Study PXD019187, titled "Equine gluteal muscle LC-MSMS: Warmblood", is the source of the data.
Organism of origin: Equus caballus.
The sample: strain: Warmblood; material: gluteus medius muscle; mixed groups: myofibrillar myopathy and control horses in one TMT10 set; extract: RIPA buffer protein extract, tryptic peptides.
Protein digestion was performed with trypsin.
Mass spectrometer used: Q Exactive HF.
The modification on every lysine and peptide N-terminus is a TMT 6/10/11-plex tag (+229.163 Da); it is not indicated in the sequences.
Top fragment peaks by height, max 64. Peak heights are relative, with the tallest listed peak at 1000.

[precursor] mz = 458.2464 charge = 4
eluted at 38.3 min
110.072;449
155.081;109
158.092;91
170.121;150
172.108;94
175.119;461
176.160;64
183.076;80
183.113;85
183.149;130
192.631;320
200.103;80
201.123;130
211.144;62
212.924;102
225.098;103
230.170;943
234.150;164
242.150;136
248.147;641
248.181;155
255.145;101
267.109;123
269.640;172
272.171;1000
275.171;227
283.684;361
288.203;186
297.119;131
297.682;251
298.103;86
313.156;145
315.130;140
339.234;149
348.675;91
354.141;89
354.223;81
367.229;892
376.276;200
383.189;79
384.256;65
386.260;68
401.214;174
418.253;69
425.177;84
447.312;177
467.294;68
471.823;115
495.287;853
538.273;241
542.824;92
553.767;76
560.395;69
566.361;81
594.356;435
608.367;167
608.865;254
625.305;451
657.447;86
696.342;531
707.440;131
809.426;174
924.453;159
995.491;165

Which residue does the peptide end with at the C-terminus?
It is arginine (R).

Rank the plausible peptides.
1) HQVIQADIASHEPR: 0.99

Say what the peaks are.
[(175.119, "y1"), (272.171, "y2"), (401.214, "y3"), (538.273, "y4"), (269.640, "y4²⁺"), (625.305, "y5"), (313.156, "y5²⁺"), (696.342, "y6"), (348.675, "y6²⁺"), (809.426, "y7"), (924.453, "y8"), (995.491, "y9"), (367.229, "b1"), (495.287, "b2"), (248.147, "b2²⁺"), (594.356, "b3"), (297.682, "b3²⁺"), (707.440, "b4"), (354.223, "b4²⁺"), (418.253, "b5²⁺"), (158.092, "y1-NH3"), (255.145, "y2-NH3"), (553.767, "y10-NH3²⁺"), (339.234, "a1"), (467.294, "a2"), (566.361, "a3"), (172.108, "internal QA-CO"), (200.103, "internal QA"), (225.098, "internal SH"), (242.150, "internal IQ"), (267.109, "internal HE"), (315.130, "internal QAD"), (354.141, "internal SHE"), (425.177, "internal ASHE"), (110.072, "imm. H"), (230.170, "whole tag")]

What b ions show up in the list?
b1, b2, b3, b4 and b5.